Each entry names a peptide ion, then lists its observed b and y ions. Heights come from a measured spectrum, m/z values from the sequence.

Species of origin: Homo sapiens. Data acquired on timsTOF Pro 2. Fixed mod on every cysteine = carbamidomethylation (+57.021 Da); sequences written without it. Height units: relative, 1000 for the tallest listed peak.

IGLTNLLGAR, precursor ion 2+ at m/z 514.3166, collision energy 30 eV
BEGIN PEAKS
303.178: 172 "y3"
385.245: 395 "b4"
416.262: 278 "y4"
499.287: 339 "b5"
529.346: 330 "y5"
643.389: 1000 "y6"
744.436: 924 "y7"
857.520: 167 "y8"
914.542: 570 "y9"
END PEAKS

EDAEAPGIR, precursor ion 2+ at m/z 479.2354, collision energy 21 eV
BEGIN PEAKS
245.077: 313 "b2"
345.224: 262 "y3"
442.277: 949 "y4"
445.157: 269 "b4"
513.314: 297 "y5"
516.194: 304 "b5"
642.357: 435 "y6"
713.394: 1000 "y7"
783.352: 278 "b8"
828.421: 297 "y8"
END PEAKS

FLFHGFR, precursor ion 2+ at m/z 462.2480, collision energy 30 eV
BEGIN PEAKS
261.160: 191 "b2"
379.209: 331 "y3"
516.268: 511 "y4"
545.287: 78 "b4"
663.336: 1000 "y5"
776.420: 144 "y6"
END PEAKS

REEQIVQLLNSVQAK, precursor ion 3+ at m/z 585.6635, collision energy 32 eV
BEGIN PEAKS
346.208: 523 "y3"
445.277: 267 "y4"
532.309: 470 "y5"
543.252: 520 "b4"
646.352: 303 "y6"
656.336: 333 "b5"
755.405: 263 "b6"
759.436: 1000 "y7"
872.520: 317 "y8"
883.463: 160 "b7"
996.547: 343 "b8"
1000.579: 30 "y9"
1099.647: 310 "y10"
END PEAKS

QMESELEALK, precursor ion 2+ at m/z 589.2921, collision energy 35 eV
BEGIN PEAKS
260.197: 600 "y2"
331.234: 892 "y3"
389.149: 938 "b3"
460.277: 846 "y4"
573.361: 861 "y5"
702.403: 931 "y6"
789.435: 723 "y7"
918.478: 1000 "y8"
1049.518: 792 "y9"
END PEAKS

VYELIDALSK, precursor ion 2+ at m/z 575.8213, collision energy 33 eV
BEGIN PEAKS
234.145: 219 "y2"
263.139: 391 "b2"
392.182: 543 "b3"
418.266: 289 "y4"
505.266: 398 "b4"
533.293: 1000 "y5"
646.377: 242 "y6"
759.461: 609 "y7"
804.414: 109 "b7"
888.504: 352 "y8"
917.498: 43 "b8"
1051.567: 332 "y9"
END PEAKS

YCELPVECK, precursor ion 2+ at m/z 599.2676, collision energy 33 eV
BEGIN PEAKS
324.101: 667 "b2"
436.186: 137 "y3"
453.144: 648 "b3"
535.254: 260 "y4"
632.307: 1000 "y5"
663.281: 155 "b5"
745.391: 173 "y6"
762.349: 406 "b6"
874.434: 333 "y7"
1034.464: 370 "y8"
END PEAKS

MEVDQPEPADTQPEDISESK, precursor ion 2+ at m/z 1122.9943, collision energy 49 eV
BEGIN PEAKS
261.090: 695 "b2"
360.159: 864 "b3"
363.187: 593 "y3"
450.219: 907 "y4"
475.186: 212 "b4"
563.304: 1000 "y5"
603.244: 848 "b5"
678.330: 712 "y6"
829.340: 1000 "b7"
904.426: 1000 "y8"
997.430: 644 "b9"
1032.484: 813 "y9"
1133.532: 610 "y10"
1213.504: 966 "b11"
1341.563: 441 "b12"
1416.649: 839 "y13"
END PEAKS

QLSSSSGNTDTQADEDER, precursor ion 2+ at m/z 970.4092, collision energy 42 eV
BEGIN PEAKS
242.150: 623 "b2"
416.214: 562 "b4"
419.188: 536 "y3"
503.246: 585 "b5"
548.231: 419 "y4"
663.258: 902 "y5"
734.295: 238 "y6"
761.342: 389 "b8"
862.354: 215 "y7"
862.390: 479 "b9"
963.401: 1000 "y8"
977.417: 208 "b10"
1078.428: 430 "y9"
1078.465: 34 "b11"
1179.476: 181 "y10"
1206.523: 268 "b12"
1293.519: 136 "y11"
1350.540: 340 "y12"
1437.572: 268 "y13"
1611.636: 106 "y15"
END PEAKS

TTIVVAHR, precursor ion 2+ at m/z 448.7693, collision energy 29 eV
BEGIN PEAKS
383.215: 281 "y3"
482.283: 1000 "y4"
581.352: 291 "y5"
694.436: 324 "y6"
795.484: 289 "y7"
END PEAKS

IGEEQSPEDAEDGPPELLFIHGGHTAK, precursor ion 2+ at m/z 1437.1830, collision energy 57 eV
BEGIN PEAKS
570.299: 414 "y6"
644.289: 367 "b6"
707.358: 688 "y7"
967.511: 609 "y9"
985.411: 711 "b9"
1080.595: 438 "y10"
1185.491: 1000 "b11"
1300.518: 500 "b12"
END PEAKS

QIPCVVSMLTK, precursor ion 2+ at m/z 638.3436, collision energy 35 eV
BEGIN PEAKS
361.245: 984 "y3"
492.285: 709 "y4"
579.317: 210 "y5"
678.385: 814 "y6"
777.454: 782 "y7"
937.485: 903 "y8"
1034.537: 1000 "y9"
END PEAKS

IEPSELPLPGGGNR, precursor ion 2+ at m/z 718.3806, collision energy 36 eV
BEGIN PEAKS
243.134: 740 "b2"
289.162: 760 "y2"
427.219: 664 "b4"
556.261: 370 "b5"
557.279: 486 "y6"
669.345: 490 "b6"
670.363: 702 "y7"
767.416: 1000 "y8"
880.500: 668 "y9"
1009.543: 312 "y10"
1096.575: 240 "y11"
1193.627: 240 "y12"
END PEAKS

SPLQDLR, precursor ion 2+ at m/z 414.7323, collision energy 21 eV
BEGIN PEAKS
288.203: 246 "y2"
298.176: 232 "b3"
403.230: 42 "y3"
426.235: 15 "b4"
531.289: 1000 "y4"
541.262: 60 "b5"
654.346: 57 "b6"
END PEAKS